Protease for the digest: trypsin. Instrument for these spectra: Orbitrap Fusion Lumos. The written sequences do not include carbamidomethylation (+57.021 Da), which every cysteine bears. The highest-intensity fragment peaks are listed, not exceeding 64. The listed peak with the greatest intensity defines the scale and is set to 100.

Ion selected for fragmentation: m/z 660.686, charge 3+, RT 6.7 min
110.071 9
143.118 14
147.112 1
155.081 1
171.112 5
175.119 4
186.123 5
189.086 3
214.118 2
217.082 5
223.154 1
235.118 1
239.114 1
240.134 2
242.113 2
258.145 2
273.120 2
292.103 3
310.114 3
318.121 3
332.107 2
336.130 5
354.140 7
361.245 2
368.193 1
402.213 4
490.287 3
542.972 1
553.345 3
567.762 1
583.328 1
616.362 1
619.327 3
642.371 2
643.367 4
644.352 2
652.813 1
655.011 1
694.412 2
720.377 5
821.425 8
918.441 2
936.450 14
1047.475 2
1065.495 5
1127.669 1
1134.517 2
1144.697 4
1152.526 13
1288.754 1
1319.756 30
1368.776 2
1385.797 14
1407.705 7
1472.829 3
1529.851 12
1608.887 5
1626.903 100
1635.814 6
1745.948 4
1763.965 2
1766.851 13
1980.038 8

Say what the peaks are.
y_17 at 1626.90 | y_14 at 1385.80 | y_16 at 1529.85 | imm H at 110.07 | parent at 1980.04 | b_3 at 354.14 | y_17-H2O at 1608.89 | b_3-H2O at 336.13 | b_2 at 217.08 | y_18-H2O at 1745.95 | y_11 at 1144.70 | y_1 at 175.12 | a_2 at 189.09 | y_15 at 1472.83 | y_5 at 553.35 | y_18 at 1763.97 | y_14-NH3 at 1368.78 | internal-PGS at 242.11 | internal-TH at 239.11 | y_11-NH3 at 1127.67 | y_13 at 1288.75 | y_17+++ at 542.97 | internal-HP at 235.12 | y_12++ at 616.36 | parent-NH3+++ at 655.01 | internal-PG at 155.08

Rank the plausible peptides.
DTHPGSPGSPGPALRPLPAR - 99%